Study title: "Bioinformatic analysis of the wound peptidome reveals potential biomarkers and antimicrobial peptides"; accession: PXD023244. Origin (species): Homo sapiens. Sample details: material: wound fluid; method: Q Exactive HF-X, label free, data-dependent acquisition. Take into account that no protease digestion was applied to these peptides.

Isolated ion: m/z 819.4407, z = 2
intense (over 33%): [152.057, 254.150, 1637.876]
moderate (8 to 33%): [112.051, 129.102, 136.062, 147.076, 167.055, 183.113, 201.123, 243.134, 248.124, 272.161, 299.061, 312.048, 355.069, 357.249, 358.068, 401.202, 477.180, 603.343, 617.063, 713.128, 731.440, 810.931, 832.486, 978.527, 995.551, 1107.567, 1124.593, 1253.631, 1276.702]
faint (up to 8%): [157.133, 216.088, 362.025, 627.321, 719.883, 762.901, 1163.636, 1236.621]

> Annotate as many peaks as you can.
147.076: y1, 248.124: y2, 603.343: y5, 731.440: y6, 832.486: y7, 995.551: y8, 1124.593: y9, 1253.631: y10, 627.321: y10^2+, 762.901: y13^2+, 201.123: b2, 272.161: b3, 1163.636: b10, 1276.702: b11, 978.527: y8-17, 1107.567: y9-17, 1236.621: y10-17, 183.113: b2-18, 254.150: b3-18, 810.931: p-17^2+, 1637.876: p, 243.134: LE internal, 401.202: SALE internal

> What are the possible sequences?
  LSALEEYTKKLNTQ - very strong

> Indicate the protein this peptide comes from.
Apolipoprotein A-I (APOA1, P02647), residues 254 to 267.

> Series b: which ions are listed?
b2, b3, b10 and b11.